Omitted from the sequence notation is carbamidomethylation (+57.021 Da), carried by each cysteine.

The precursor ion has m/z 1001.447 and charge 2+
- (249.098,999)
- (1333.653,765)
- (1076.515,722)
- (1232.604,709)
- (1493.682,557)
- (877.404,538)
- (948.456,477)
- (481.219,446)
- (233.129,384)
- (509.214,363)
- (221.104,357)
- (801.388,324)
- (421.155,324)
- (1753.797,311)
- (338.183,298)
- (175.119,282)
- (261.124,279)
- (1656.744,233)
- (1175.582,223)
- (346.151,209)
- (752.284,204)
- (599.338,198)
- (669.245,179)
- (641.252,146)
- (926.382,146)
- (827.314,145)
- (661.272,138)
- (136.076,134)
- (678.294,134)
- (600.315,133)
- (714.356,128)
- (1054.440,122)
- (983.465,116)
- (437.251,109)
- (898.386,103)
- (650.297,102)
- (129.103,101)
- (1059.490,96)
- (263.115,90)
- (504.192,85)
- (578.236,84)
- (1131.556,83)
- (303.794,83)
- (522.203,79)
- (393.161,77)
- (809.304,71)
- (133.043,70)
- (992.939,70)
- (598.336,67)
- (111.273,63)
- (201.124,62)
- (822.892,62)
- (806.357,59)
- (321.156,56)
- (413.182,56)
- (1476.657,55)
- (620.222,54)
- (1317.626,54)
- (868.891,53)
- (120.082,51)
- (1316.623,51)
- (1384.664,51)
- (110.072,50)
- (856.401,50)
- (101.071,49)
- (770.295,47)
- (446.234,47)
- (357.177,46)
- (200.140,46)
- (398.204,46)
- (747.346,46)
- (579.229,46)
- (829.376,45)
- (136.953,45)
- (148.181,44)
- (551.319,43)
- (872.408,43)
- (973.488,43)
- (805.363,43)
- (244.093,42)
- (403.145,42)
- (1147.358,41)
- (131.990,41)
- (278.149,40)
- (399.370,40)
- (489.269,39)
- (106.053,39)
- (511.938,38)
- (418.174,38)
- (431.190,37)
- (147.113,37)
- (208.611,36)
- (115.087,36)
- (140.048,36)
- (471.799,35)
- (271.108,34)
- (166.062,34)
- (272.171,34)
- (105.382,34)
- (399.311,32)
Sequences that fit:
  (pyro)-QHPYCTGVQFSNYVYR	firm, 99%
Mods: cyclisation to pyroglutamate on the N-terminus
Molecular formula: C91H124N24O26S
Bonds covered: 14 of 15
Source protein: Uncharacterized protein LOC116288607 (LOC116288607, A0A6P8HF99)
Protein positions: 265-280
Measured neutral mass: 2000.879 Da
Interpreted peaks:
ion	m/z
immonium Q	101.071
immonium H	110.072
immonium F	120.082
immonium C(cam)	133.043
immonium Y	136.076
y1	175.119
a2	221.104
PY-CO internal	233.129
b2	249.098
PY internal	261.124
y2-NH3	321.156
y2	338.183
b3	346.151
CTGV internal	418.174
PYC internal	421.155
y3	437.251
a4	481.219
b4	509.214
PYCT internal	522.203
y4	600.315
a5	641.252
b5	669.245
PYCTGV internal	678.294
y5	714.356
y12²⁺	747.346
b6-H2O	752.284
b6	770.295
y6	801.388
b7-H2O	809.304
b7	827.314
y14-NH3²⁺	868.891
y14²⁺	877.404
a8	898.386
b8	926.382
y7	948.456
prec-NH3²⁺	992.939
b9	1054.440
y8-NH3	1059.490
y8	1076.515
y9	1175.582
y10	1232.604
y11-NH3	1316.623
y11-NH3 iso1	1317.626
y11	1333.653
y12-NH3	1476.657
y12	1493.682
y13	1656.744
y14	1753.797

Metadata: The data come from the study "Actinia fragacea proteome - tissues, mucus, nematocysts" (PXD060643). The sample was taken from Actinia fragacea. The sample: extract: SDT buffer protein extract, trypsin digest. The digestion used trypsin. Fragmentation: HCD; instrument: Q Exactive HF.